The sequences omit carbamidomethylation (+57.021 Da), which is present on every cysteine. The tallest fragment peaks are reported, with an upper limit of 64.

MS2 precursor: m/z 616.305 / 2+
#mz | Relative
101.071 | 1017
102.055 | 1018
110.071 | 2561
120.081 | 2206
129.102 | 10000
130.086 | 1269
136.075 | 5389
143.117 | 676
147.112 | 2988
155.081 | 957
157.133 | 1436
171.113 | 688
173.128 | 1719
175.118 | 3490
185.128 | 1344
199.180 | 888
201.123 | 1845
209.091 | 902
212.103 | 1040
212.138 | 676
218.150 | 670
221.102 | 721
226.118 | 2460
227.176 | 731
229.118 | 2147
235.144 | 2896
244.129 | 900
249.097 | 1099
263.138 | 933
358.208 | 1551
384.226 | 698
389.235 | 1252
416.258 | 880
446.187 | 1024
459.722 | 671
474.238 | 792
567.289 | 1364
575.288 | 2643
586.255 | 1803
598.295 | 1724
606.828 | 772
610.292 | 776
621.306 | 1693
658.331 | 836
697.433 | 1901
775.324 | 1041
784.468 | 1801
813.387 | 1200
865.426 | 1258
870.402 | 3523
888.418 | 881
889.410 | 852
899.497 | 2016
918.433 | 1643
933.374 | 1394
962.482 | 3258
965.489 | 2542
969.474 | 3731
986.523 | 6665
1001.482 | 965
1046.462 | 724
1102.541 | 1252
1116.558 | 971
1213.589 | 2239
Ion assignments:
mz,ion
147.112,y(1)
218.150,y(2)
965.489,y(8)
1102.541,y(9)
129.102,y(1)-H2O
130.086,y(1)-NH3
201.123,y(2)-NH3
474.238,y(8)-H2O++
249.097,b(2)-H2O
102.055,a(1)
101.071,Q immonium
110.071,H immonium
120.081,F immonium
Shortlist:
1) EHEEFQITAK	70%
2) GGPGPPFPPDHR as its M+1 isotope	15%
Precursor neutral mass: 1230.595 Da

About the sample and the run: The biological material was derived from Homo sapiens. Digestion protease: trypsin. Acquisition instrument: Q Exactive. Fragments with a clear isotope pattern were recalculated as singly charged ions.